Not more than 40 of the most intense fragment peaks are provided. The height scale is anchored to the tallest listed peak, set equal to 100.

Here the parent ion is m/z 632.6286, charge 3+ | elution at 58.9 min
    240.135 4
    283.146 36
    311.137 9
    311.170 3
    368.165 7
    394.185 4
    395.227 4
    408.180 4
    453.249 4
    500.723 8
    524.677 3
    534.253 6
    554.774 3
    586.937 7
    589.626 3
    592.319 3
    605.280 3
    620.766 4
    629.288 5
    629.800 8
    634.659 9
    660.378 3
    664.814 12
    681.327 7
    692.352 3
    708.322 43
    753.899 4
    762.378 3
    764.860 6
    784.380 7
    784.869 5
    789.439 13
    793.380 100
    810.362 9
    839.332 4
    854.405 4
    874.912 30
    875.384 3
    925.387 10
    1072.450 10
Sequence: FYGLSAK[Carbamidomethyl]FDEFSNEGK
Confidence in the match: 0.65
Lower-ranked matches: FYGISAK[Carbamidomethyl]FDEFSNEGK 0.25
Mass alone cannot separate the I and L versions.
Precursor neutral mass: 1894.864 Da
Peak annotations (top candidate):
534.253,y5
681.327,y6
810.362,y7
925.387,y8
1072.450,y9
629.288,y10²⁺
664.814,y11²⁺
708.322,y12²⁺
764.860,y13²⁺
793.380,y14²⁺
874.912,y15²⁺
311.137,b2
368.165,b3
875.384,b15²⁺
620.766,y10-NH3²⁺
784.380,y14-H2O²⁺
784.869,y14-NH3²⁺
283.146,a2

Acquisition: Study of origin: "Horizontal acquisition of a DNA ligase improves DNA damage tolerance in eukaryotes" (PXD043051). Species: Adineta vaga. Recorded for this sample: material: whole animal soluble protein extract. The protease here was trypsin. Instrument: timsTOF Pro.